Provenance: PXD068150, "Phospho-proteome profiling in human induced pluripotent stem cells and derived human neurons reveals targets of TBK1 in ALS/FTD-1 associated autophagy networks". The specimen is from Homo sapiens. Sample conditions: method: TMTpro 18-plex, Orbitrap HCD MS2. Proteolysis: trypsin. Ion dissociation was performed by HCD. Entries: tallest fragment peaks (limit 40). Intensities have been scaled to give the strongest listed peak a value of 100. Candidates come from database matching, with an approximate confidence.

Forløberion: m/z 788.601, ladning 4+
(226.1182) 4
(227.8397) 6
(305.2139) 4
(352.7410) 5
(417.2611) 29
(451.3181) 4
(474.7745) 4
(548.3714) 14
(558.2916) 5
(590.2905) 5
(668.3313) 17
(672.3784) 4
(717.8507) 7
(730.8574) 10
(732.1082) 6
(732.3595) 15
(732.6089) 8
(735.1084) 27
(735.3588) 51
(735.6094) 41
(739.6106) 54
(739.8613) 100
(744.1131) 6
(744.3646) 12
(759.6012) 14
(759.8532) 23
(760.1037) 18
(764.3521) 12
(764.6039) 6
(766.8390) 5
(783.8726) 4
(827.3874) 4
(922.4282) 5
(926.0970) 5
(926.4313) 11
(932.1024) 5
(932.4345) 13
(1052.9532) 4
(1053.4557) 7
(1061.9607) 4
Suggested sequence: [TMTpro]-RQNQQSSSDSGSSSS[Phospho]S[Phospho]EDERPK[TMTpro] (0.25); [TMTpro]-RQNQQSSSDSGSSS[Phospho]S[Phospho]SEDERPK[TMTpro] (0.15); [TMTpro]-RQNQQSSSDSGSSS[Phospho]SS[Phospho]EDERPK[TMTpro] (0.15); [TMTpro]-RQNQQSSSDSGSS[Phospho]SSS[Phospho]EDERPK[TMTpro] (0.05)
Precursor neutral mass: 3150.375 Da
Assignments for the leading candidate: y4++ = 417.2611; b9++ = 668.3313; y2 = 548.3714; y3++ = 352.7410; b7-H2O++ = 558.2916; b12++ = 783.8726; y5++ = 474.7745; b13++ = 827.3874; y1 = 451.3181; intact tag = 305.2139